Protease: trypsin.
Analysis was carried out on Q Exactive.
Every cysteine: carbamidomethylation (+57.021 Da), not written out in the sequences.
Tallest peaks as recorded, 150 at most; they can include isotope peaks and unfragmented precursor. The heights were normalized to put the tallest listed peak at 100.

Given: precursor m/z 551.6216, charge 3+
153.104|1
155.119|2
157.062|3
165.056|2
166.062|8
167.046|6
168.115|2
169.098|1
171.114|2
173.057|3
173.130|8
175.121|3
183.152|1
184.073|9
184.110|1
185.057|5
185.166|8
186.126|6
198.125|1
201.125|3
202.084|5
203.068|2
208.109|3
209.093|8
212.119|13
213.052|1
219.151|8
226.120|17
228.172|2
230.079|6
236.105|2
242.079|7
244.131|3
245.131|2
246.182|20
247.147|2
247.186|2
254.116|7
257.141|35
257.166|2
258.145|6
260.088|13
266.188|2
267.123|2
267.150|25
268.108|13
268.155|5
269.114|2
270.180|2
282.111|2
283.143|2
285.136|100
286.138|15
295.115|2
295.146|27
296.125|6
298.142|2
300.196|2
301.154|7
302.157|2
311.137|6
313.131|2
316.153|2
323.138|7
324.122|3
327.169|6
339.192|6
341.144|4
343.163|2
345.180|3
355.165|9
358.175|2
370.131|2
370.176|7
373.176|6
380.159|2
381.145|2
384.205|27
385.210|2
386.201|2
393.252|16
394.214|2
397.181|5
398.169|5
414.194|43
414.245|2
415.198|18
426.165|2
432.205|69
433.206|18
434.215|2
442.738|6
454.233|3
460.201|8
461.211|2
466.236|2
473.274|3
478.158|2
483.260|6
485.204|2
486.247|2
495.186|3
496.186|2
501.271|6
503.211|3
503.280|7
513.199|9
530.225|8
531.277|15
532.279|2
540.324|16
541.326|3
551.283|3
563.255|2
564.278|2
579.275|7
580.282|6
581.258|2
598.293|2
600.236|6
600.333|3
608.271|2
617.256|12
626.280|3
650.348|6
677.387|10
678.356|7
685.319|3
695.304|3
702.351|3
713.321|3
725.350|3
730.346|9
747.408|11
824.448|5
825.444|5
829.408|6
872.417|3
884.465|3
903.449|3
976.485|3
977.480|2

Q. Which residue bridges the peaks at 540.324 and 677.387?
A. The spacing of 137.063 matches histidine (H), whose residue mass is 137.059.

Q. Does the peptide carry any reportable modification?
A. No, nothing to report.

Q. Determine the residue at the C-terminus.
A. It is lysine (K).

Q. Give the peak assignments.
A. y2 at 246.18, y3 at 393.25, y4 at 540.32, y5 at 677.39, y5(2+) at 339.19, y6 at 824.45, b2 at 230.08, b3 at 358.18, b5 at 530.23, b6 at 617.26, b7 at 730.35, b8 at 829.41, b9 at 976.49, y2-18 at 228.17, b2-17 at 213.05, b3-17 at 341.14, b4-18 at 397.18, b4-17 at 398.17, b5-17 at 513.20, b6-17 at 600.24, b7-17 at 713.32, a2 at 202.08, a7 at 702.35, y2 M+1 at 247.19, y4 M+1 at 541.33, y6 M+1 at 825.44, b9 M+1 at 977.48

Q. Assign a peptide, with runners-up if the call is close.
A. NDKGDSLVFHFFVK [firm]

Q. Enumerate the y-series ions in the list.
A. y2, y3, y4, y5 and y6.

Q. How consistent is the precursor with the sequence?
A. Error in ppm: +4.3 (calculated m/z 551.6192).